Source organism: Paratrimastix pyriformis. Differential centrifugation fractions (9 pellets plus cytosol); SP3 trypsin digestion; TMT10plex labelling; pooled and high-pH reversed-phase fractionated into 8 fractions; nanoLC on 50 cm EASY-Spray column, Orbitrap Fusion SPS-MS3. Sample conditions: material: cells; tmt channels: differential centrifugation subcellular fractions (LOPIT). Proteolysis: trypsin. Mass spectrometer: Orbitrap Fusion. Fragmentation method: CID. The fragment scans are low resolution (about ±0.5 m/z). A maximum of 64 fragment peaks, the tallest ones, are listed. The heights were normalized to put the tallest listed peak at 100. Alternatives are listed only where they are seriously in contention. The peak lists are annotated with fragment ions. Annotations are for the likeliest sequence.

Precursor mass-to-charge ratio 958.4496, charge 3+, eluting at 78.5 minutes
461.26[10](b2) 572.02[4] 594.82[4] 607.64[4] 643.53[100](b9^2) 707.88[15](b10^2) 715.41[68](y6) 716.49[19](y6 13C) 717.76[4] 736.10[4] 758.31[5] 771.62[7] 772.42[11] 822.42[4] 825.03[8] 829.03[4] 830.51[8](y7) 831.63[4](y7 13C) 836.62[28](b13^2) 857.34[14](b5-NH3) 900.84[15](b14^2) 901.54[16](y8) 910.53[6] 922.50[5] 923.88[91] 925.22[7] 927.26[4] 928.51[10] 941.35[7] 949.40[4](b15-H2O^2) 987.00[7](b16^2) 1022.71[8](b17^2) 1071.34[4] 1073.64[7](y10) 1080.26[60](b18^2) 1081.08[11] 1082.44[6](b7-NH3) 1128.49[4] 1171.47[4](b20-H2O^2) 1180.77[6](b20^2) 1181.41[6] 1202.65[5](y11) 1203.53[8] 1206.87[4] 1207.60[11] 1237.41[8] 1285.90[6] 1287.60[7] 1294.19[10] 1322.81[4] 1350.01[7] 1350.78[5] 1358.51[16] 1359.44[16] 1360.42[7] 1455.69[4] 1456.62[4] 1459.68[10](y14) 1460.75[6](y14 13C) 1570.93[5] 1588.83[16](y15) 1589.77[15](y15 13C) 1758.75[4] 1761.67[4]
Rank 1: (tmt)-AC(cam)PC(cam)RPQADEGAEEDGADSNLLIR, probability 99%
Modifications: a TMT 6/10/11-plex tag on the N-terminus, carbamidomethylation on C2 and carbamidomethylation on C4
Molecular formula: C113[13C]4H190N35[15N]O44S2
Calculated monoisotopic mass: 2872.3283 Da
Mass error: -0.4 ppm
Explained intensity: 57%
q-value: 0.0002
From protein: FMP27/BLTP2/Hobbit GFWDK motif-containing RBG unit domain-containing protein (PAPYR_8080, A0ABQ8UFG2)
Protein positions: 1632-1655
Organism: Paratrimastix pyriformis
Observed mass: 2872.327 Da